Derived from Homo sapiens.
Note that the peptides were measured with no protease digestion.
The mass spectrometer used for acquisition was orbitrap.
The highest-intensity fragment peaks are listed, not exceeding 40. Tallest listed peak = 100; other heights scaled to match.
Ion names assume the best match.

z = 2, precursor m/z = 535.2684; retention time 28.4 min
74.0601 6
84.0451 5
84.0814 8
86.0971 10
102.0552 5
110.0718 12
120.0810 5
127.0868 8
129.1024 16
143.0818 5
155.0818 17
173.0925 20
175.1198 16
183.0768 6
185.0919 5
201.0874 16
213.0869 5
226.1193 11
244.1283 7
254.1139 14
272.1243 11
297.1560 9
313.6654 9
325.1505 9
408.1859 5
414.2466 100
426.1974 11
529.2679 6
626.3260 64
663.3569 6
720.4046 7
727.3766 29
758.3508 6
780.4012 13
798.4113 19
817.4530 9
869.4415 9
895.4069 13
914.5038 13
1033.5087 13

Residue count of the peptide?
A total of 11 residues.

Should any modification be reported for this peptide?
No, none.

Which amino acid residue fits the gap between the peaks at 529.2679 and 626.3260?
Delta = 97.0581; match: proline (P) (residue mass 97.0528).

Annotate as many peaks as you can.
m/z 74.06: T immonium
m/z 84.05: E-H2O immonium
m/z 102.06: a(1)
m/z 143.08: int AA
m/z 173.09: a(2)
m/z 175.12: y(1)
m/z 183.08: b(2)-H2O
m/z 185.09: int PD-CO
m/z 201.09: b(2)
m/z 213.09: int PD
m/z 244.13: a(3)
m/z 254.11: b(3)-H2O
m/z 272.12: b(3)
m/z 313.67: y(6)(2+)
m/z 325.15: b(4)-H2O
m/z 414.25: y(4)
m/z 426.20: b(5)-H2O
m/z 529.27: y(5)
m/z 626.33: y(6)
m/z 727.38: y(7)
m/z 780.40: y(8)-H2O
m/z 798.41: y(8)
m/z 869.44: y(9)
m/z 895.41: b(10)

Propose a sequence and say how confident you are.
EAAATPDPAAR
Certainty: 0.99

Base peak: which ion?
m/z 414.2466, ion y(4), the last 4 residues (PAAR), charge 1+.